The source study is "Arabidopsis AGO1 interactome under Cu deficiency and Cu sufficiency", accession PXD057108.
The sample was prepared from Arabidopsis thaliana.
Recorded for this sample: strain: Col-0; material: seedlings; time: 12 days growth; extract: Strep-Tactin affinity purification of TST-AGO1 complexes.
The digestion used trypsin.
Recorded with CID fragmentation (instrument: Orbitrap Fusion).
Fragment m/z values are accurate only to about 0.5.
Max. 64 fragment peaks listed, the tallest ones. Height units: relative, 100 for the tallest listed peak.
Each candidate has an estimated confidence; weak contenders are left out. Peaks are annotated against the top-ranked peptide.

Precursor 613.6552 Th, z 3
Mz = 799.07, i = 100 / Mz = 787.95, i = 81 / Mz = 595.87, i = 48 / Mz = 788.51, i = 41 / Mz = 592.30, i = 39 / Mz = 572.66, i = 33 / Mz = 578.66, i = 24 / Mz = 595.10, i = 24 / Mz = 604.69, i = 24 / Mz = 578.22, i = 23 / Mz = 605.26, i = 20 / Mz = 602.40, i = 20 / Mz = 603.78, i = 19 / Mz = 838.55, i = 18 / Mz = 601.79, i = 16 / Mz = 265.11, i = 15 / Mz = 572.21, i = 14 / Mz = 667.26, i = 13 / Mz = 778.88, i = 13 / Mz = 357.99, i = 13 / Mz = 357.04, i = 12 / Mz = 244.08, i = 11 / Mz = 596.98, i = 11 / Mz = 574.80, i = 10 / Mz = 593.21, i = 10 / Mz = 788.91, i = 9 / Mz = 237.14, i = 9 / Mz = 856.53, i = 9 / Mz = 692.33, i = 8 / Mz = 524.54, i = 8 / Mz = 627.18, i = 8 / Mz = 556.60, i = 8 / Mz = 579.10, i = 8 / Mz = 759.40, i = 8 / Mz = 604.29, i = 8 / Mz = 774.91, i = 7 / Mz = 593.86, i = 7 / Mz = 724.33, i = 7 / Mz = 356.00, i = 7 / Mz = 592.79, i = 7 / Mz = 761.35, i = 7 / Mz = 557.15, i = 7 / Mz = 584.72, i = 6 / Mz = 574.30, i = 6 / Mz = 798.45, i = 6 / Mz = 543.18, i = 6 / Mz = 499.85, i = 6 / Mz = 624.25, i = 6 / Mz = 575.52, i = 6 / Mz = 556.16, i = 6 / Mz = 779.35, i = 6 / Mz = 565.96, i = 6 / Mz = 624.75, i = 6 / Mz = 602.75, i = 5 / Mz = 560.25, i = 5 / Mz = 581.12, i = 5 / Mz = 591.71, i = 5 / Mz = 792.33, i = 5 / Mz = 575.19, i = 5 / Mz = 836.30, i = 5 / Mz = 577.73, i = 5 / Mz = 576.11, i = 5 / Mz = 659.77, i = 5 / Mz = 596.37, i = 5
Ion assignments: 787.95 y16++, 592.30 y6, 265.11 b2, 667.26 y13++, 574.80 b11++ or y11++, 237.14 a2, 692.33 b7, 524.54 b10++, 792.33 y8
Proposed sequence: YTGAIDAVKQTVASEGTK
Reliability: almost certain, 99%
Alternatives: none close
Mods: none | Formula: C79H131N21O29 | Error: +0.9 ppm | Share of listed intensity explained: 21% | Neutral mass: 1837.944 Da